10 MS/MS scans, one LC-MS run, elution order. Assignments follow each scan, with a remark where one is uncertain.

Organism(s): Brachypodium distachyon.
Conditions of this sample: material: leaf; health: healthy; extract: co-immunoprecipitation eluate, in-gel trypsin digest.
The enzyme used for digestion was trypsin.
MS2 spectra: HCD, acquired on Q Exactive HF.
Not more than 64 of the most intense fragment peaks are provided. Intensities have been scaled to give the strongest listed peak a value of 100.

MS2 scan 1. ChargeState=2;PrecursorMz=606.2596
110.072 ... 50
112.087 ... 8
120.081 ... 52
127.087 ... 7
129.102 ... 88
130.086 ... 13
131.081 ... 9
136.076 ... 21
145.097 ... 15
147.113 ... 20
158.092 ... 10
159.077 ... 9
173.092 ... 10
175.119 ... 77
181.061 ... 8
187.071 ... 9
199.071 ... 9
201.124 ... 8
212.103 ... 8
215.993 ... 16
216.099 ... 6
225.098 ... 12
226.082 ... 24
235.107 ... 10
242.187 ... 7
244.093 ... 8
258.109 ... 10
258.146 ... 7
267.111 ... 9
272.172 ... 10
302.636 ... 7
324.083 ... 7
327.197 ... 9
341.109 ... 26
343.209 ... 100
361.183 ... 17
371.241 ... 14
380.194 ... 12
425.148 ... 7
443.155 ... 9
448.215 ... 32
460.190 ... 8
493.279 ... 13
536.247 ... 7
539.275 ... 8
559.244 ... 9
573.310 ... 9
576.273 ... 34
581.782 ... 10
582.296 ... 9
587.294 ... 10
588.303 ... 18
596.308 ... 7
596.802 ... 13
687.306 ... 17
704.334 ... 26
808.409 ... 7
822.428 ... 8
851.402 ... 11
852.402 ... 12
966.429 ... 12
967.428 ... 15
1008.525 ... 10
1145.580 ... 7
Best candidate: ENDFQQSGER selected as M+2
Chance of being right: 90%
Not ruled out: -
From protein: Catalase (LOC100846426, A0A0Q3F350) | Observed mass: 1210.505 Da (M+2 peak)
Peak labels:
y1+: 175.119
y3+: 361.183
y4+: 448.215
y5+: 576.273
y6+: 704.334
y7+: 851.402
y8+: 966.429
b2+: 244.093
y1-NH3+: 158.092
y5-NH3+: 559.244
y6-NH3+: 687.306
b2-H2O+: 226.082
b3-H2O+: 341.109
a2+: 216.099
immonium R-NH3: 112.087
immonium F: 120.081
y7+ iso1: 852.402
y8+ iso1: 967.428

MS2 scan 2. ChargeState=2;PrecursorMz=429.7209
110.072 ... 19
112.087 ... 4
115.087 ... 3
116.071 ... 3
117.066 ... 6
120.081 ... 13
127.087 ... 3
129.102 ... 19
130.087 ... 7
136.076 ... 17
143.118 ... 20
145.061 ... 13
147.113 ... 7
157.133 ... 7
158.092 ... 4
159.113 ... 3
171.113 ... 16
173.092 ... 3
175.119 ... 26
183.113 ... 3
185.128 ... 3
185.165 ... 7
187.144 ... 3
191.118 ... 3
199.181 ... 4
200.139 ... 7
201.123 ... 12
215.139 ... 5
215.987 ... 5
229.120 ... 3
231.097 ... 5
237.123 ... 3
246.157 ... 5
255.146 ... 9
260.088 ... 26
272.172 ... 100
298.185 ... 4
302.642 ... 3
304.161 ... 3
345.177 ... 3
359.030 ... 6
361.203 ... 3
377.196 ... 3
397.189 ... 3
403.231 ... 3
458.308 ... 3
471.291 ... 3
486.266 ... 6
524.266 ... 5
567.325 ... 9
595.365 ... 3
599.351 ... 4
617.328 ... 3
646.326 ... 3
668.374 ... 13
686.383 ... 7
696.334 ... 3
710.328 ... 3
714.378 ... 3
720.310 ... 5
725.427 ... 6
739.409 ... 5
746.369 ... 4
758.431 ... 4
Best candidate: SGN[Deamidated]IVDPR
Chance of being right: 99%
Not ruled out: -
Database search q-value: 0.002 | From protein: Amine oxidase domain-containing protein (BRADI_3g20677v3, A0A0Q3I6A4) | Observed mass: 857.427 Da
Peak labels:
y1+: 175.119
y2+: 272.172
y4+: 486.266
y5+: 599.351
y6+: 714.378
b2+: 145.061
b3+: 260.088
y1-NH3+: 158.092
y2-NH3+: 255.146
y7-H2O++: 377.196
a2+: 117.066
immonium R-NH3: 112.087

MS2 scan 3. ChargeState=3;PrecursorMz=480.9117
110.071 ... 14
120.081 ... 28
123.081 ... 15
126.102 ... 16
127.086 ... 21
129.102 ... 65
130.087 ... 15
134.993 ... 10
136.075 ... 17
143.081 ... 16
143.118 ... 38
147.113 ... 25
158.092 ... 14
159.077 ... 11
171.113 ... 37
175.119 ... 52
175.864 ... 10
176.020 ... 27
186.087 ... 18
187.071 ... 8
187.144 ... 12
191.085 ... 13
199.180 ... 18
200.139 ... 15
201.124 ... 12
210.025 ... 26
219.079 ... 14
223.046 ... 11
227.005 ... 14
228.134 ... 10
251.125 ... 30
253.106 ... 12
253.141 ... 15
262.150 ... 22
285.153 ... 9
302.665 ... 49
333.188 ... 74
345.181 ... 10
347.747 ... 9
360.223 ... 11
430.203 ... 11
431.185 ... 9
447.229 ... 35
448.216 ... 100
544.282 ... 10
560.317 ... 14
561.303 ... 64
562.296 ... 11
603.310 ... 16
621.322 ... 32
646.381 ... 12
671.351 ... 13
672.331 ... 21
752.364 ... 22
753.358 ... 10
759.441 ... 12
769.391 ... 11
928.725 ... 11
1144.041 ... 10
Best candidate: KIEYSMQLN[Deamidated]ASR
Chance of being right: 98%
Not ruled out: -
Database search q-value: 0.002 | Observed mass: 1439.713 Da
Peak labels:
y1+: 175.119
y2+: 262.150
y3+: 333.188
y4+: 448.216
y5+: 561.303
y6++: 345.181
b5+: 621.322
b6+: 752.364
y1-NH3+: 158.092
y4-H2O+: 430.203
y4-NH3+: 431.185
y5-NH3+: 544.282
y6-H2O+: 671.351
y6-NH3+: 672.331
b5-H2O+: 603.310
immonium Y: 136.075

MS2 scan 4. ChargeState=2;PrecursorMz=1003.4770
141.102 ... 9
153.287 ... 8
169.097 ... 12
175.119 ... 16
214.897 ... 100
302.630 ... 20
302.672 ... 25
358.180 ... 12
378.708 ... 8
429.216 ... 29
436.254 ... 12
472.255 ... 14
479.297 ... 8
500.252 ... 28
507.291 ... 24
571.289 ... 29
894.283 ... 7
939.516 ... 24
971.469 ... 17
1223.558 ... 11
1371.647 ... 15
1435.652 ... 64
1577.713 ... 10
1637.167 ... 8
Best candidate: APLM[Oxidation]AAPDW[Dioxidation]EEKEMALR
Chance of being right: 25%
Not ruled out: APLM[Oxidation]AAPDWEEKEM[Dioxidation]ALR (prob. 10%)
Observed mass: 2004.939 Da
Peak labels for the leading candidate:
y1+: 175.119
y9+: 1223.558
y11+: 1435.652
y13+: 1577.713
b2+: 169.097
b4+: 429.216
b5+: 500.252
b6+: 571.289
b5-CH4SO+: 436.254
b6-CH4SO+: 507.291
a2+: 141.102
a5+: 472.255
precursor-CH4SO++: 971.469
internal-PLM[Oxidation]: 358.180

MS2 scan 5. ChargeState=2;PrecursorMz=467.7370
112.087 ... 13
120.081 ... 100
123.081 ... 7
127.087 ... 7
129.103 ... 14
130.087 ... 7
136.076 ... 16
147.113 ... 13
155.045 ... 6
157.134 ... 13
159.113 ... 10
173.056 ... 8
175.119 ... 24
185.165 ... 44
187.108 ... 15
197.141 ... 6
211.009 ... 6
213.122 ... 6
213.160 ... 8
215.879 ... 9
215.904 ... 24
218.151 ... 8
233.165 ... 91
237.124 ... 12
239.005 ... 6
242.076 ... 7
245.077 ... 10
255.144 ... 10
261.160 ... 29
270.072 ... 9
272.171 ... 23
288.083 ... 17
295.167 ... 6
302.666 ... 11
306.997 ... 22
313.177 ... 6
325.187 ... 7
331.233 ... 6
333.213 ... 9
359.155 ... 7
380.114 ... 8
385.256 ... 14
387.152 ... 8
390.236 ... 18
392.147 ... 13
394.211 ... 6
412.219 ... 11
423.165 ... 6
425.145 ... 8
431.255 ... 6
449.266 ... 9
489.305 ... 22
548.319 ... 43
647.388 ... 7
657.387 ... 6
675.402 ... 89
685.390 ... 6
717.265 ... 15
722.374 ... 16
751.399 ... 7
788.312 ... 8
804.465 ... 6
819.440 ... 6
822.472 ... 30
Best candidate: S[Formyl]GDVYIPR
Chance of being right: 80%
Not ruled out: [Formyl]-SGDVYIPR (prob. 10%)
Observed mass: 933.459 Da
Peak labels for the leading candidate:
y1+: 175.119
y2+: 272.171
y3+: 385.256
y4+: 548.319
y5+: 647.388
y7+: 819.440
b2+: 173.056
b3+: 288.083
b4+: 387.152
y2-NH3+: 255.144
b2-H2O+: 155.045
b3-H2O+: 270.072
a4+: 359.155
immonium R-NH3: 112.087
immonium Y: 136.076

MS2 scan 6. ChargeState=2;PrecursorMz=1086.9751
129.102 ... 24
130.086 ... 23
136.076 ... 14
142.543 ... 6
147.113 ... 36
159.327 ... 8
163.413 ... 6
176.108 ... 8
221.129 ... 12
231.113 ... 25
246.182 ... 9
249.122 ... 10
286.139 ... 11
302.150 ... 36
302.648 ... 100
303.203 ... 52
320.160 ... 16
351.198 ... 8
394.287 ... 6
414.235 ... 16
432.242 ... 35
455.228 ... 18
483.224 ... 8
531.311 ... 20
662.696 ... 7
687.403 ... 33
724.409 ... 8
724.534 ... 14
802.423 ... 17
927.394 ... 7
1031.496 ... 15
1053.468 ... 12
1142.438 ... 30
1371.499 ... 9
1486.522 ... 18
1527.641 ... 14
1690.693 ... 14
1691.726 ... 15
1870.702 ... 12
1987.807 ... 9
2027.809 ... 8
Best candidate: FTAYYGGTGSDGGDDGVVEGVK and a sodium ion in place of a proton (+21.982 Da), position not fixed by the fragments
Chance of being right: 90%
Not ruled out: -
From protein: Uncharacterized protein (LOC100827723, I1IQE0) | Observed mass: 2171.936 Da
Peak labels:
y1+: 147.113
y2+: 246.182
y3+: 303.203
y4+: 432.242
y5+: 531.311
y7+: 687.403
y8+: 802.423
y11+: 1031.496
y17+: 1527.641
y18+: 1690.693
y19++: 927.394
b2+: 249.122
b3+: 320.160
b4+: 483.224
b11+: 1142.438
b14+: 1371.499
b15+: 1486.522
b19+: 1870.702
y1-H2O+: 129.102
y1-NH3+: 130.086
y4-H2O+: 414.235
b2-H2O+: 231.113
b3-H2O+: 302.150
a2+: 221.129
a4+: 455.228
internal-VEG: 286.139
immonium Y: 136.076

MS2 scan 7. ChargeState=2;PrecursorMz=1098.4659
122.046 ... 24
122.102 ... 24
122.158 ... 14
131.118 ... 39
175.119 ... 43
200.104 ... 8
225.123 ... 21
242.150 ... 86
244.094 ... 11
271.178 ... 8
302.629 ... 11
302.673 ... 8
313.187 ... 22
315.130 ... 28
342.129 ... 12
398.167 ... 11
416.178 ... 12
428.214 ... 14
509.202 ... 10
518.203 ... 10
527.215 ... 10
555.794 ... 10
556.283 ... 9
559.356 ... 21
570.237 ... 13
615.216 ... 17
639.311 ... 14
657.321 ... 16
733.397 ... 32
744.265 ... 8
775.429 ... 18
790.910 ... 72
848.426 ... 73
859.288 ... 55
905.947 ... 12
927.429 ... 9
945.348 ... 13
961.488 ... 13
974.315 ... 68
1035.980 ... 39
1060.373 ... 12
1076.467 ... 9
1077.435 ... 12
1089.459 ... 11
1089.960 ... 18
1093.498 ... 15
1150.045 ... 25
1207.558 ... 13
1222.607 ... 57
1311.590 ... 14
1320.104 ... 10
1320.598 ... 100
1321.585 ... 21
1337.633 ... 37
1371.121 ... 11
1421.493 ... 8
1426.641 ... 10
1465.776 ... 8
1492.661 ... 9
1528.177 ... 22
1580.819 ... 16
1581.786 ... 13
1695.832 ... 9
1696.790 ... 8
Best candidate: C[Pyro-carbamidomethyl]AERDEDDFNGESETAVLR
Chance of being right: 35%
Not ruled out: -
Observed mass: 2194.917 Da
Peak labels:
y1+: 175.119
y5+: 559.356
y7+: 775.429
y9+: 961.488
y11+: 1222.607
y12+: 1337.633
b5+: 615.216
b6+: 744.265
b7+: 859.288
b8+: 974.315
b12+: 1421.493
y2-NH3+: 271.178
y12-NH3+: 1320.598
precursor-H2O++: 1089.459
precursor-H2O++ iso1: 1089.960

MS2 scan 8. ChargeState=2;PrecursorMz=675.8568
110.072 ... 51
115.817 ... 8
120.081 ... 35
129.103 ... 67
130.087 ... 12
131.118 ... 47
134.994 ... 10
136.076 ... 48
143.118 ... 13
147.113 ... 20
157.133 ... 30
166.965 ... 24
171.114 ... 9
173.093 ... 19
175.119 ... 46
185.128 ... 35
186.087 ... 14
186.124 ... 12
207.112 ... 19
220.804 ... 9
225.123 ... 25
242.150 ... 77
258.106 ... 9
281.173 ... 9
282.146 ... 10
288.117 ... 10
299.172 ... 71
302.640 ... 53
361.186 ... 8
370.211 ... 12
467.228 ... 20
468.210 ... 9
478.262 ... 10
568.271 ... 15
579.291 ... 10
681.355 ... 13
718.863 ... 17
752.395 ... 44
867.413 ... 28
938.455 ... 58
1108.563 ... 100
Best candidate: IQGLADALTYER selected as M+1
Chance of being right: 99%
Not ruled out: -
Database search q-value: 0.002 | From protein: Helicase ATP-binding domain-containing protein (LOC100845695, I1ICZ5) | Observed mass: 1349.699 Da (M+1 peak)
Peak labels:
y1+: 175.119
y3+: 467.228
y4+: 568.271
y5+: 681.355
y6+: 752.395
y7+: 867.413
y8+: 938.455
y10+: 1108.563
b2+: 242.150
b3+: 299.172
b2-NH3+: 225.123
b3-NH3+: 282.146
internal-GL-CO: 143.118
internal-LA-CO: 157.133
internal-GL: 171.114
internal-LA: 185.128
internal-QG: 186.087
internal-ADA: 258.106
internal-QGLA: 370.211
immonium Y: 136.076

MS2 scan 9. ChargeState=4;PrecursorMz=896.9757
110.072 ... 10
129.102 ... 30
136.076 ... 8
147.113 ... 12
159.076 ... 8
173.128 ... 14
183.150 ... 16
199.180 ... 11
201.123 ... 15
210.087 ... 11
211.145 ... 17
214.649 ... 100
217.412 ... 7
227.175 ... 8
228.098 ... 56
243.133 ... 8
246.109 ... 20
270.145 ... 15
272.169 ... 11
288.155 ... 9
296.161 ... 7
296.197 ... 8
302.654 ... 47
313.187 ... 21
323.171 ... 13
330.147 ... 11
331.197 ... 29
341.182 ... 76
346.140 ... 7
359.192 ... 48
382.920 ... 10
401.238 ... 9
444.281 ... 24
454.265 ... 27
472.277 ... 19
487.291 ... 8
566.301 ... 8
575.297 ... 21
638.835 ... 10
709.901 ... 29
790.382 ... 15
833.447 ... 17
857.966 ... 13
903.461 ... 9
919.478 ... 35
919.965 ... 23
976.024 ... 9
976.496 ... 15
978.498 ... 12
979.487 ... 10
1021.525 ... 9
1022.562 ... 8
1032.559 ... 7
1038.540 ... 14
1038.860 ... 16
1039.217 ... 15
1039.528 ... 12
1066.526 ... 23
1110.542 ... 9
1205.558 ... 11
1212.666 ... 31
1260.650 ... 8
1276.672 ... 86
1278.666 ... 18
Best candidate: ASSILPTMVGHTIAIHN[Deamidated]GKEHIPIYITNPM[Oxidation]VGR
Chance of being right: 90%
Not ruled out: -
Observed mass: 3583.874 Da
Peak labels:
y5+: 575.297
y5++: 288.155
y7+: 790.382
y8+: 903.461
y9+: 1066.526
y11+: 1276.672
y11++: 638.835
y17++: 978.498
y28+++: 1038.540
b2+: 159.076
b3+: 246.109
b4+: 359.192
b5+: 472.277
y11-CH4SO+: 1212.666
b3-H2O+: 228.098
b4-H2O+: 341.182
b5-H2O+: 454.265
b20-NH3++: 1021.525
a4+: 331.197
a5+: 444.281
internal-PTM: 330.147
internal-SSIL: 401.238
internal-IPIY: 487.291
immonium H: 110.072
immonium Y: 136.076

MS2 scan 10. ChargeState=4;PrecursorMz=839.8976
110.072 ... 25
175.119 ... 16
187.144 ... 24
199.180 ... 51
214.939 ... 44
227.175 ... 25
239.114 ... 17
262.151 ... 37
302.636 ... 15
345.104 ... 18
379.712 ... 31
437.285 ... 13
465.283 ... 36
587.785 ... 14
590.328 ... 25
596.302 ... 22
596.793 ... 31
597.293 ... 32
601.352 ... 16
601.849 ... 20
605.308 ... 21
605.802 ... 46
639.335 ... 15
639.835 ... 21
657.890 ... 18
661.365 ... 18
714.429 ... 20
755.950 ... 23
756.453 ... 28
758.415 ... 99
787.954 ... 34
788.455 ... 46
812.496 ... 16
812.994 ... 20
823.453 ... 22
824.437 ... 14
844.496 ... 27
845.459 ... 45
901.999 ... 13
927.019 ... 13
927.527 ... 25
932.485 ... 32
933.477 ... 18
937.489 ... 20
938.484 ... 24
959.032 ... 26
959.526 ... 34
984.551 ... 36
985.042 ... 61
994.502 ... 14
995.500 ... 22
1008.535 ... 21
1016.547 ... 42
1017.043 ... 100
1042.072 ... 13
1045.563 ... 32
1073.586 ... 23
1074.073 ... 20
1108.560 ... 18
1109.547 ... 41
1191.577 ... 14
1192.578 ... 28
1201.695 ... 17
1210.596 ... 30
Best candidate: unassigned
Observed mass: 3355.561 Da